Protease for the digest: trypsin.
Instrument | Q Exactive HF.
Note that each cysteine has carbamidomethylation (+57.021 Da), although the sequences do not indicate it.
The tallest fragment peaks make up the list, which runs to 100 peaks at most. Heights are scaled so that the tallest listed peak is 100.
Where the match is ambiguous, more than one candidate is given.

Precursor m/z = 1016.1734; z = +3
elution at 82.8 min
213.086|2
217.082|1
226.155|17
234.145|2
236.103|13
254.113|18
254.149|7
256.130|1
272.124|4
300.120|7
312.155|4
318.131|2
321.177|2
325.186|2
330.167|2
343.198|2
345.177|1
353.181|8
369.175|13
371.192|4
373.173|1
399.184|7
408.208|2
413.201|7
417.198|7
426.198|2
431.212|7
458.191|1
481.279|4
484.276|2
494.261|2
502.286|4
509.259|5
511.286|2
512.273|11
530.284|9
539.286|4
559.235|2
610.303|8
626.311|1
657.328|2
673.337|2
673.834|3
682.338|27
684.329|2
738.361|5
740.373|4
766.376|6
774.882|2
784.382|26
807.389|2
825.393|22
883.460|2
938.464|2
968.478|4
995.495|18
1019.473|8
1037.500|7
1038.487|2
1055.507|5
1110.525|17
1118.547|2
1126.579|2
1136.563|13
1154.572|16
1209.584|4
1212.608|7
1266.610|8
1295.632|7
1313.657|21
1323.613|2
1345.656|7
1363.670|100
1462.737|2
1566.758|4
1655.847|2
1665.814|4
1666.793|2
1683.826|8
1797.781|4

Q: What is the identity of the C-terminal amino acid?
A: K (lysine).

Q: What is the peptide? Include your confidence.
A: ISETVPKPSASDTPSSVPGVDGISQTTSSSK - 99%

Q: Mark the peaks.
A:
y(2)	234.145
y(3)	321.177
y(4)	408.208
y(5)	509.259
y(6)	610.303
y(7)	738.361
y(8)	825.393
y(8)++	413.201
y(10)	995.495
y(11)	1110.525
y(12)	1209.584
y(13)	1266.610
y(14)	1363.670
y(14)++	682.338
y(15)	1462.737
b(3)	330.167
b(4)	431.212
b(5)	530.284
b(12)	1212.608
b(13)	1313.657
b(13)++	657.328
b(17)	1683.826
y(8)-H2O	807.389
y(14)-H2O	1345.656
y(14)-H2O++	673.337
y(16)-H2O++	766.376
b(3)-H2O	312.155
b(5)-H2O	512.273
b(13)-H2O	1295.632
b(15)-H2O++	740.373
b(16)-H2O	1566.758
b(16)-NH3++	784.382
b(17)-H2O	1665.814
a(5)	502.286
a(17)	1655.847
int SE	217.082
int PK	226.155
int PSS-H2O	254.113
int VPG	254.149
int PSA	256.130
int PSS	272.124
int SET-H2O	300.120
int SET	318.131
int PGVD	369.175
int PSSV	371.192
int TPSS	373.173
int SETV	417.198
int PGVDG	426.198
int PSASD	458.191
int PKPSA	481.279
int PSASDT	559.235

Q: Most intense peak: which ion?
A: Identity of m/z 1363.670: y(14) - the last 14 residues (PGVDGISQTTSSSK), charge 1+.